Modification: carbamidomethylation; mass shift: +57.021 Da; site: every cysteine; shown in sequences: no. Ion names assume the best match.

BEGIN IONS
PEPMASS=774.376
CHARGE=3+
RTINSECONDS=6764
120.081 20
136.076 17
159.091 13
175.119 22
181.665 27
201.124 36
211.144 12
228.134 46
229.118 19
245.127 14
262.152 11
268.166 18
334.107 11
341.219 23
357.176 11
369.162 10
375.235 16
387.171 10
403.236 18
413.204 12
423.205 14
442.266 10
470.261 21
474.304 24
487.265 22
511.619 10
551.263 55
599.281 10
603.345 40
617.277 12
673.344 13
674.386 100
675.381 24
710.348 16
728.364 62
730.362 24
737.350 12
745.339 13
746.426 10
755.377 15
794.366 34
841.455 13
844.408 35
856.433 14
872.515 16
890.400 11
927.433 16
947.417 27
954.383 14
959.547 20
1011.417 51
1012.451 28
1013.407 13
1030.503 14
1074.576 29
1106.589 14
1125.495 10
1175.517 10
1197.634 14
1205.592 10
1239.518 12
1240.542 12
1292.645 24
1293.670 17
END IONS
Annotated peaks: 175.119 y1 +R, 423.205 y3 +TM[Oxidation], 551.263 y5 +GA, 737.350 y6 +W, 794.366 y7 +G, 954.383 y8 +C, 1011.417 y9 +G, 1239.518 y11 +DI, 228.134 b2 +LN, 341.219 b3 +L, 470.261 b4 +E, 755.377 b7 +PGM, 856.433 b8 +T, 1197.634 b11 +LLD, 487.265 y5-CH4SO, 673.344 y6-CH4SO, 730.362 y7-CH4SO, 890.400 y8-CH4SO, 947.417 y9-CH4SO, 1293.670 b12-NH3, 442.266 a4, 357.176 internal-NLE, 387.171 internal-PGMT, 159.091 W immonium
Best match: LNLEPGMTLLDIGCGWGATM[Oxidation]R, fair, 80% / LNLEPGMTLLDIGCGWGSTMR, speculative, 15%
Another sequence also explains some of the peaks.

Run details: Source species: Mycobacterium tuberculosis H37Rv. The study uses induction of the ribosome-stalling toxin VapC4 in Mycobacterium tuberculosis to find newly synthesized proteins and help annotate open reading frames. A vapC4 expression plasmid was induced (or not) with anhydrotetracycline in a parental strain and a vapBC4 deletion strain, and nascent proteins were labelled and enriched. Enzymatic digestion was performed using trypsin. Spectra were acquired on Orbitrap Eclipse.